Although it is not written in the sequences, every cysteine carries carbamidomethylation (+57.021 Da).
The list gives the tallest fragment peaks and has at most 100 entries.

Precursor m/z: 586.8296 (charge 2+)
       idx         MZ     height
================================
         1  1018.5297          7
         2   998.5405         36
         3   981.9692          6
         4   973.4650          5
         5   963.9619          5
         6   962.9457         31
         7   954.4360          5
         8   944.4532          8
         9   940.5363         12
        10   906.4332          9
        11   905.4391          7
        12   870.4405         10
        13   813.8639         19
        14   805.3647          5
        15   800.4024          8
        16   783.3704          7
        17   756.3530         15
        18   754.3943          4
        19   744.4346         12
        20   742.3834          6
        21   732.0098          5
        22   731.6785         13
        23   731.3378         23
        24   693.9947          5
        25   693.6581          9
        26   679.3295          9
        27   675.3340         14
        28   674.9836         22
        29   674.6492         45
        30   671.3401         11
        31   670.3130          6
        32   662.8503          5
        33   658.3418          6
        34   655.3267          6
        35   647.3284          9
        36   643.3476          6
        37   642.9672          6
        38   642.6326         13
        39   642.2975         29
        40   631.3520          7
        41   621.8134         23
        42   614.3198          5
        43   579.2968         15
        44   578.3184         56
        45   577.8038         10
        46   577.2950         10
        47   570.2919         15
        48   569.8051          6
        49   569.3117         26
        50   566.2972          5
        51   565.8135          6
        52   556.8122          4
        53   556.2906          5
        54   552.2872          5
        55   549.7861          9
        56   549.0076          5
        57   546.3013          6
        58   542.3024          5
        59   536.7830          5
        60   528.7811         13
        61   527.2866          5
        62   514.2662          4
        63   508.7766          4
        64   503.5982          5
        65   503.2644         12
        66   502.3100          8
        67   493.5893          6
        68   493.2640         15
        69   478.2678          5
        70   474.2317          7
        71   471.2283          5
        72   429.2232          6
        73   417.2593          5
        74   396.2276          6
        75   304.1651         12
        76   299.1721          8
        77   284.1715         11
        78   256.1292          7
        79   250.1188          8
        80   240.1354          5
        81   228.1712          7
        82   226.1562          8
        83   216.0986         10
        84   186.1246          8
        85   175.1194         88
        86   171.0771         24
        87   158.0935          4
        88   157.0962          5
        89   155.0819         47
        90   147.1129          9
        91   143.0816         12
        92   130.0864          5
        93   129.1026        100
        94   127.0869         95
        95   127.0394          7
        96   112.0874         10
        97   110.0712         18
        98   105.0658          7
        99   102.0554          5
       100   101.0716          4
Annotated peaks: 175.1194 y1 | 578.3184 prec-NH3++ | 998.5405 b9 | 744.4346 y6 | 940.5363 y8-NH3 | 671.3401 b6 | 870.4405 b8 | 216.0986 b2 | 112.0874 imm. R-NH3 | 502.3100 y4 | 631.3520 y5 | 643.3476 a6 | 742.3834 b7 | 429.2232 b4 | 102.0554 imm. E | 614.3198 y5-NH3 | 542.3024 b5 | 158.0935 y1-NH3 | 101.0716 imm. Q
Sequence: SQGRLEAQKR (high)
Formula: C47H85N19O16
Precursor mass error: +2.1 ppm
Bond coverage: 7 of 9
Source protein: Nucleobindin-1 (NUCB1, Q02818)
Protein positions: 378-387
Taxon: Homo sapiens
Order not shown by the fragments: S1-Q2, G3-R4

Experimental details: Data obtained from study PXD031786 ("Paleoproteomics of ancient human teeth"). The biological source of the sample is Homo sapiens. Sample details: material: ancient tooth. Cleaved with trypsin. Source instrument: Orbitrap Exploris 480.